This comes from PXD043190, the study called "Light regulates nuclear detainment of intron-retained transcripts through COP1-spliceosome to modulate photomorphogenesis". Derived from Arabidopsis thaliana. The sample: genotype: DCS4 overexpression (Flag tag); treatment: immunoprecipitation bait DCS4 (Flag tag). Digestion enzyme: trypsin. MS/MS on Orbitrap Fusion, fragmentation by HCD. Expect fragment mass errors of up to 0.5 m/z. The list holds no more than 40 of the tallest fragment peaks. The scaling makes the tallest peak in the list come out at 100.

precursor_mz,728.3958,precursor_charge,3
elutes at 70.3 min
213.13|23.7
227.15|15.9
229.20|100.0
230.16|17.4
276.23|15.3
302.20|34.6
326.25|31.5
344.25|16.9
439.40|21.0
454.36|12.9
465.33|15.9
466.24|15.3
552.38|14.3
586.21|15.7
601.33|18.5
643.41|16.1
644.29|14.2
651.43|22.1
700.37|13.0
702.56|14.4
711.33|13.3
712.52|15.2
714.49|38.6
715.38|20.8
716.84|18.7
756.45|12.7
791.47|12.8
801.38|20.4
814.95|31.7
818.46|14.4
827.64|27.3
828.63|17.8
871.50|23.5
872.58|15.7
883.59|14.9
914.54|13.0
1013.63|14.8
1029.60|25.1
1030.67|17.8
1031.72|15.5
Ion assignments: 229.20 y2, 344.25 y3, 586.21 y11²⁺, 276.23 b2, 601.33 b5, 714.49 b6, 827.64 b7, 1013.63 b9, 326.25 y3-H2O, 715.38 b6 13C, 828.63 b7 13C
Candidate peptides:
* FKPDIILVSAGYDAHVLDPL | 85%
* other | 15%
Chemical formula: C103H159N23O29 | Monoisotopic mass: 2182.1674 Da | Share of listed intensity explained: 38% | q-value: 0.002 | Neutral mass: 2182.166 Da | Termini: one end was not made by the enzyme | Residues whose order the peaks leave open: F1-K2, P3-I5, V8-S9, A10-L17, P19-L20